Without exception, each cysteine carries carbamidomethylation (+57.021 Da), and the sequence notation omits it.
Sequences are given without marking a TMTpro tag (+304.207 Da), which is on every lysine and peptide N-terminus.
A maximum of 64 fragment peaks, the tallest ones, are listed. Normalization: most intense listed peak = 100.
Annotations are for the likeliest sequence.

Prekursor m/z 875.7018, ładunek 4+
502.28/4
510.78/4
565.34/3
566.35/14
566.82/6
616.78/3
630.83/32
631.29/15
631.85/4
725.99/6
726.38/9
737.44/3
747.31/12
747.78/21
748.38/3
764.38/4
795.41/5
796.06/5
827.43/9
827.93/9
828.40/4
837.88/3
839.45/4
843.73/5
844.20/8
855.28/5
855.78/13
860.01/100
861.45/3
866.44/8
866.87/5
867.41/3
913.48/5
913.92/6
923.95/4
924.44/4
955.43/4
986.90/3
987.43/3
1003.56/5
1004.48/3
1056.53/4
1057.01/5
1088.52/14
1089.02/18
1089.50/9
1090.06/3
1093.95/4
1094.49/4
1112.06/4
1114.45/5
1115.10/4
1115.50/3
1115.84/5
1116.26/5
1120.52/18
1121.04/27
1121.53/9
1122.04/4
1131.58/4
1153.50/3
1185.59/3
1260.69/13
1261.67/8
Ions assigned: 913.48 is y13 2+, 1121.04 is y17 2+, 747.78 is y17 3+, 565.34 is b2, 737.44 is b4, 1003.56 is b6, 1131.58 is b7, 566.35 is b7 2+, 1260.69 is b8, 630.83 is b8 2+, 923.95 is b14 2+, 827.43 is y11 2+ or y19-H2O 3+, 1004.48 is b6 isotope, 1261.67 is b8 isotope
Top candidate: FLATEHQEPGLM(+15.99)GDGM(+15.99)YNQVRPQIK
Match confidence: good, 90%
Could also be: none in contention
PTMs: oxidation on M12 and oxidation on M16; Formula: C141[13C]14H245N37[15N]4O46S2; Monoisotopic mass: 3498.7885 Da; Intensity explained: 28%; Bonds covered: 7 of 24; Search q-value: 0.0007; Precursor neutral mass: 3498.778 Da; Order not shown by the fragments: F1-L2, A3-T4, E5-H6, P9-M12, G13-D14, G15-K25

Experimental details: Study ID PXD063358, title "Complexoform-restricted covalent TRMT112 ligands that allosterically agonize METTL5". This sample is of Homo sapiens origin. The digestion used trypsin. The peptide ions were fragmented by CID. Fragments were measured at unit resolution, so match them within 0.5 m/z.